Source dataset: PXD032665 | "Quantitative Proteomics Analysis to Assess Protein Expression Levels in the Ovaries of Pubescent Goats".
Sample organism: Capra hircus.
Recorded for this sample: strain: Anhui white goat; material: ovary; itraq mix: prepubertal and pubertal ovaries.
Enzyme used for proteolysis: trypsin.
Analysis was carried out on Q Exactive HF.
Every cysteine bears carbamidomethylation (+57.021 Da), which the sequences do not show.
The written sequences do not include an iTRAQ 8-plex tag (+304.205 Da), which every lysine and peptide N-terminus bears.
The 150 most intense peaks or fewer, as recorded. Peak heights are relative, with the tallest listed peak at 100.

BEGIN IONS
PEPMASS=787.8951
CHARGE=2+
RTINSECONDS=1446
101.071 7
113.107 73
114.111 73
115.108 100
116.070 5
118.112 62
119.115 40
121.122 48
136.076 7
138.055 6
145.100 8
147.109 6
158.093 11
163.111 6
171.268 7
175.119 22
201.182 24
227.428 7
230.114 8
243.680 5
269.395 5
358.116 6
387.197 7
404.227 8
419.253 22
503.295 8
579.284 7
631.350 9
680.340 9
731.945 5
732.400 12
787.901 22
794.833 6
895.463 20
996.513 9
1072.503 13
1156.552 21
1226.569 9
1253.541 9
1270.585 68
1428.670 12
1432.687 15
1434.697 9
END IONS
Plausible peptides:
1. NCTYTQVQTR	high, 99%
Chemical formula: C58[13C]7H107N20[15N]O22S | Calculated mass: 1573.7825 Da | Intensity explained: 74% | Backbone bonds with an ion: 8 of 9 | Neutral mass: 1573.776 Da
Fragment annotation:
- reporter, 115.11
- reporter, 113.11
- reporter, 114.11
- reporter, 118.11
- reporter, 121.12
- reporter, 119.12
- y1, 175.12
- parent²⁺, 787.90
- b1, 419.25
- y9, 1156.55
- y7, 895.46
- b6, 1072.50
- y6, 732.40
- y1-NH3, 158.09
- b3, 680.34
- y8, 996.51
- y5, 631.35
- y3, 404.23
- y4, 503.30
- internal-TQ, 230.11
- b2, 579.28
- y3-NH3, 387.20
- Y immonium, 136.08
- Q immonium, 101.07